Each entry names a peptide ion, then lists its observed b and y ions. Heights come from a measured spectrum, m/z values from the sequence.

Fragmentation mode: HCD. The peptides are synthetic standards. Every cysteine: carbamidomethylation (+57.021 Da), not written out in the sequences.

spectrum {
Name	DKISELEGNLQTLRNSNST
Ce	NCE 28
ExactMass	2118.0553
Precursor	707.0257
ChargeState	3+
ProductMz;Intensity;ion
1227.622;0.08;b11
1133.591;0.04;y10
1099.563;0.25;b10
1020.507;0.43;y9
1002.521;0.11;y18^2
1000.506;0.22;b18^2
986.479;0.81;b9
956.990;0.74;b17^2
899.968;0.25;b16^2
892.448;1.00;y8
881.932;0.03;y16^2
872.436;0.18;b8
856.452;0.27;b15^2
838.416;0.02;y15^2
815.415;0.36;b7
799.431;0.23;b14^2
791.401;0.38;y7
717.353;0.02;y13^2
686.372;0.46;b6
678.317;0.46;y6
664.838;0.16;b12^2
624.321;0.01;y11^2
614.314;0.07;b11^2
573.288;0.33;b5
567.299;0.04;y10^2
550.285;0.44;b10^2
522.215;0.04;y5
510.757;0.04;y9^2
493.743;0.26;b9^2
446.728;0.02;y8^2
444.245;0.19;b4
436.722;0.03;b8^2
408.211;0.04;b7^2
357.213;0.56;b3
343.690;0.02;b6^2
321.140;0.08;y3
244.129;0.60;b2
207.098;0.69;y2
120.066;0.71;y1
}

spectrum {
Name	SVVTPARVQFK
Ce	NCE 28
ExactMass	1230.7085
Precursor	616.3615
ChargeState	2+
ProductMz;Intensity;ion
1085.610;0.07;b10
1045.615;0.42;y9
946.547;0.55;y8
938.542;0.12;b9
845.499;1.00;y7
810.483;0.02;b8
748.446;0.03;y6
711.415;0.02;b7
677.409;0.02;y5
572.846;0.05;y10^2
523.311;0.48;y9^2
521.308;0.02;y4
473.777;0.29;y8^2
423.253;0.30;y7^2
422.240;0.02;y3
387.224;0.15;b4
294.181;0.10;y2
286.176;0.26;b3
187.108;0.46;b2
147.113;0.07;y1
}

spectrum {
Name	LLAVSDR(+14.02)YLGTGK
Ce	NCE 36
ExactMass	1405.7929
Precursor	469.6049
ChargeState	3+
ProductMz;Intensity;ion
1180.632;0.05;y11
1109.595;0.11;y10
1010.527;0.50;y9
932.520;0.08;b8
923.495;0.05;y8
808.468;0.11;y7
647.362;0.16;y12^2
638.351;0.09;y6
590.820;1.00;y11^2
555.301;0.35;y10^2
505.767;0.30;y9^2
475.287;0.10;y5
462.251;0.04;y8^2
404.737;0.11;y7^2
362.203;0.26;y4
305.182;0.17;y3
298.213;0.07;b3
227.175;0.44;b2
204.134;0.60;y2
147.113;0.33;y1
}

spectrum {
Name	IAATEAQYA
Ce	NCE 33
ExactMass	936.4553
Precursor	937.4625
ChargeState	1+
ProductMz;Intensity;ion
848.415;0.29;b8
685.352;0.50;b7
557.293;0.57;b6
486.256;0.74;b5
381.177;0.29;y3
357.213;0.54;b4
256.166;0.84;b3
253.118;0.59;y2
185.128;1.00;b2
}

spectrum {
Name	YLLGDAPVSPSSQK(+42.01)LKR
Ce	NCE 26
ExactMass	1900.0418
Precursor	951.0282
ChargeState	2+
ProductMz;Intensity;ion
1511.818;0.13;y14
1339.769;0.15;y12
1268.732;1.00;y11
1072.611;0.30;y9
985.579;0.45;y8
829.445;0.06;b8
812.954;0.42;y15^2
756.412;0.20;y14^2
727.902;0.05;y13^2
670.388;0.46;y12^2
634.870;0.24;y11^2
633.324;0.19;b6
562.287;0.05;b5
277.155;0.17;b2
175.119;0.04;y1
}

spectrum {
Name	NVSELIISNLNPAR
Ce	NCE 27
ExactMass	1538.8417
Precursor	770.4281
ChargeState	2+
ProductMz;Intensity;ion
1326.738;0.47;y12
1239.706;0.13;y11
1110.663;0.27;y10
1083.604;0.08;b10
997.579;0.61;y9
884.495;1.00;y8
856.477;0.03;b8
771.411;0.78;y7
769.445;0.10;b7
684.379;0.24;y6
656.361;0.29;b6
570.336;0.11;y5
543.277;0.35;b5
457.252;0.24;y4
430.193;0.17;b4
343.209;0.30;y3
301.151;0.05;b3
246.156;0.01;y2
214.119;0.33;b2
175.119;0.04;y1
}

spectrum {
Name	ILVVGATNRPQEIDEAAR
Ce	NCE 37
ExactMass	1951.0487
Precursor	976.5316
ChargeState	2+
ProductMz;Intensity;ion
1706.907;0.04;b16
1635.870;0.05;b15
1506.828;0.41;b14
1391.801;0.06;b13
1278.716;0.11;b12
1028.501;0.46;y9
924.562;0.12;b9
863.448;0.05;y16^2
803.389;0.06;y7
674.347;0.16;y6
561.263;0.07;y5
446.236;1.00;y4
326.244;0.28;b3
317.193;0.31;y3
246.156;0.05;y2
227.175;0.92;b2
175.119;0.60;y1
}

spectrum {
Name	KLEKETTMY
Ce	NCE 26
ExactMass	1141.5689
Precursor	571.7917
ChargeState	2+
ProductMz;Intensity;ion
1014.481;0.54;y8
961.502;0.54;b8
901.397;0.46;y7
830.462;0.46;b7
772.355;0.15;y6
729.414;0.15;b6
628.366;0.08;b5
499.324;0.08;b4
481.255;1.00;b8^2
415.735;0.08;b7^2
371.229;0.31;b3
313.122;0.62;y2
242.186;0.15;b2
182.081;0.77;y1
}

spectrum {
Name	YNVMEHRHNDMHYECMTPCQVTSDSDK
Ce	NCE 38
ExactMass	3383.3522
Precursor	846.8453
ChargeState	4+
ProductMz;Intensity;ion
1427.594;0.10;b11
1296.554;0.41;b10
1181.527;0.10;b9
1136.489;0.47;y10
1039.436;0.20;y9
1008.899;0.14;b15^2
930.425;0.18;b7
928.883;0.37;b14^2
879.405;0.22;y8
864.362;0.16;b13^2
782.830;0.57;b12^2
774.324;0.18;b6
751.347;0.45;y7
714.301;0.31;b11^2
672.935;0.08;b15^3
652.278;0.75;y6
648.781;0.51;b10^2
619.591;0.08;b14^3
568.748;0.14;y10^2
551.231;0.65;y5
522.223;0.06;b12^3
464.199;0.31;y4
377.182;0.20;b3
349.172;0.45;y3
278.114;1.00;b2
262.140;0.22;y2
147.113;0.33;y1
}